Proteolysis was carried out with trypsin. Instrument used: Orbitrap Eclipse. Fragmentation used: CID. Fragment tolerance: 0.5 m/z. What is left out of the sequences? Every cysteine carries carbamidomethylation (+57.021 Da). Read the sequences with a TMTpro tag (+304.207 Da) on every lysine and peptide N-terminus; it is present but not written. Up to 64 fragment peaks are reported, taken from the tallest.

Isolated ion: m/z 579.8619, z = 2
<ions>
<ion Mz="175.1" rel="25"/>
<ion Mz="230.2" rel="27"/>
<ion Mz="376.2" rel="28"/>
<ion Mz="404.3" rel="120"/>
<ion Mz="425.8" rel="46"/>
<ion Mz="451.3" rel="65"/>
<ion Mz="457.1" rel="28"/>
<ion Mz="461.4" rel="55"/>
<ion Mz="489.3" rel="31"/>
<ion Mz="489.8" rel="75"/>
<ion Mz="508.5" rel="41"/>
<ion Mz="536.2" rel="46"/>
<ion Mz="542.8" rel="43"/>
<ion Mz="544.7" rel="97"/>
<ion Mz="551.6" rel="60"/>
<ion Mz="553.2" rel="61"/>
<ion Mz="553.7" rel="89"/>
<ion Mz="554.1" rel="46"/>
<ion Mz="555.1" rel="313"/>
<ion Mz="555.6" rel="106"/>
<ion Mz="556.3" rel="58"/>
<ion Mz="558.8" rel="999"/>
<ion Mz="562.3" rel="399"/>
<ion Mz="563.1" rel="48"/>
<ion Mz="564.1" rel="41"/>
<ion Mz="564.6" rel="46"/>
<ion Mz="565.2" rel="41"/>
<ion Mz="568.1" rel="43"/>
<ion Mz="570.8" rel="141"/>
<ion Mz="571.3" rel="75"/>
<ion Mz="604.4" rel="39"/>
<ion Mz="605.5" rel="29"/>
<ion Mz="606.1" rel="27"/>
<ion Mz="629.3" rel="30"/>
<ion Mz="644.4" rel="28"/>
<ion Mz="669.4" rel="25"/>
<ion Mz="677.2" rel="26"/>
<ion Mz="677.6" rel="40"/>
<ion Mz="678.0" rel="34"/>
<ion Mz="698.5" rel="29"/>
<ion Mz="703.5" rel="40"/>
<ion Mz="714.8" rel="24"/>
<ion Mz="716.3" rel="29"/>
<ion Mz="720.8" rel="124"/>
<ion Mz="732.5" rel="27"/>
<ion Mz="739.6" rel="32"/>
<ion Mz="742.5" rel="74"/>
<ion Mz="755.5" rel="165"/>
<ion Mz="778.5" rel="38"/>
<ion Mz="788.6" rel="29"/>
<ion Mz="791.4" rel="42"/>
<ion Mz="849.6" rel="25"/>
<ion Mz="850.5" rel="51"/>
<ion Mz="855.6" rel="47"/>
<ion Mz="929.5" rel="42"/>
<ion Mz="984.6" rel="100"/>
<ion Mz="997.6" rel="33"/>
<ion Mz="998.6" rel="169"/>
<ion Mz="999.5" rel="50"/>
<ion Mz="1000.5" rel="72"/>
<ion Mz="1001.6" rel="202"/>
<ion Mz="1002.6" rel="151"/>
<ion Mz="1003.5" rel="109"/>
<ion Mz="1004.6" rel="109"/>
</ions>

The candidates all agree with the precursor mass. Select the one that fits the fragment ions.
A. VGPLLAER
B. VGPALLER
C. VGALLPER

The answer is B. b and y ions matched to peaks: 8 for A, 10 for B and 7 for C.

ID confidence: high
Peak annotations: 175.1 = y1, 404.3 = b1, 461.4 = b2, 570.8 = precursor-H2O^2+, 698.5 = y6, 742.5 = b5, 755.5 = y7, 855.6 = b6, 984.6 = b7